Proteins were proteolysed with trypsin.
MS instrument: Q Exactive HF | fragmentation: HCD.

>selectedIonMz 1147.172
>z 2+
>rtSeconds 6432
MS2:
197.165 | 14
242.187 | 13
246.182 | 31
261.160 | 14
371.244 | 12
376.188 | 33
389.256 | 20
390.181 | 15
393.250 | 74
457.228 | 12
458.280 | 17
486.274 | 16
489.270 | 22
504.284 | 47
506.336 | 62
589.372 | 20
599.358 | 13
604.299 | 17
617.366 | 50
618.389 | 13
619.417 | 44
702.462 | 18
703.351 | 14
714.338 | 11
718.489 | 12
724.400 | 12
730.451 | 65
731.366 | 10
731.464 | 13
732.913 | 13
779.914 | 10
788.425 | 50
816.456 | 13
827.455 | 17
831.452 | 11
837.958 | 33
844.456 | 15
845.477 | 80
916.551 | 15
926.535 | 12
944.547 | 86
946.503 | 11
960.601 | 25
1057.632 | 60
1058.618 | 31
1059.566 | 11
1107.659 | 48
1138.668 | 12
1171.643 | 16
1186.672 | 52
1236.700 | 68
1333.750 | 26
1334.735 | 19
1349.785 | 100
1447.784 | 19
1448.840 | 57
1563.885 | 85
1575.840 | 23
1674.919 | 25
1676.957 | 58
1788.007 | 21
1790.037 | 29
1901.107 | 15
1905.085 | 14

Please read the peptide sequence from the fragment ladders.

The precursor at m/z 1147.172 with charge 2+ has a neutral mass of 2292.329 Da.

y series read C-terminus first; origin at water plus a proton (19.018):
y2 246.182: +227.164 = perhaps K + V (order unknown)
y3 393.250: +147.068 = F
y4 506.336: +113.086 = L/I
y5 619.417: +113.081 = L/I
y6 718.489: +99.072 = V
y8 960.601: +242.112 = perhaps E + L/I, or N + Q (order unknown)
y9 1107.659: +147.058 = F
y10 1236.700: +129.041 = E
y11 1349.785: +113.085 = L/I
y12 1448.840: +99.055 = V
y13 1563.885: +115.045 = D
y14 1676.957: +113.072 = L/I
y15 1790.037: +113.080 = L/I
From the end of the y ladder to the whole peptide (MH+): 503.30 = an unassigned stretch

b series, read from the N-terminus, beginning at a proton (1.007):
b2 242.187: +241.180 = perhaps K + L/I (order unknown)
b3 389.256: +147.069 = F
b4 504.284: +115.028 = D
b5 617.366: +113.082 = L/I
b6 730.451: +113.085 = L/I
b7 845.477: +115.026 = D
b8 944.547: +99.070 = V
b9 1057.632: +113.085 = L/I
b10 1186.672: +129.040 = E
b11 1333.750: +147.078 = F
b12 1447.784: +114.034 = N
b13 1575.840: +128.056 = Q
b14 1674.919: +99.079 = V
b15 1788.007: +113.088 = L/I
b16 1901.107: +113.100 = L/I
From the final b ion to the full peptide (MH+, water subtracted): 374.22 = an unassigned stretch

Together the steps give <241.180>FDLLDVLEFNQVLLF<227.164>, with each open stretch written as its mass. Mass does not tell L from I, so L stands for either.

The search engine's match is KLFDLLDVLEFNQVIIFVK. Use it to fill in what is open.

The gap of 241.180 is KL, calculated 241.179.
The gap of 227.164 is VK, calculated 227.163.
Calculated mass 2292.313 Da; observed 2292.329 Da.

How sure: almost certain
Interpreted peaks: 246.182 (y2), 393.250 (y3), 506.336 (y4), 619.417 (y5), 718.489 (y6), 960.601 (y8), 1107.659 (y9), 1236.700 (y10), 1349.785 (y11), 1448.840 (y12), 1563.885 (y13), 1676.957 (y14), 1790.037 (y15), 1905.085 (y16), 242.187 (b2), 389.256 (b3), 504.284 (b4), 617.366 (b5), 730.451 (b6), 845.477 (b7), 944.547 (b8), 1057.632 (b9), 1186.672 (b10), 1333.750 (b11), 1447.784 (b12), 724.400 (b12^2), 1575.840 (b13), 788.425 (b13^2), 1674.919 (b14), 837.958 (b14^2), 1788.007 (b15), 1901.107 (b16), 371.244 (b3-H2O), 486.274 (b4-H2O), 599.358 (b5-H2O), 827.455 (b7-H2O), 926.535 (b8-H2O), 779.914 (b13-NH3^2), 589.372 (a5), 916.551 (a8), 1138.668 (p-NH3^2), 261.160 (int(LF)), 376.188 (int(LFD)), 390.181 (int(FNQ)), 457.228 (int(DLLD)), 489.270 (int(LFDL))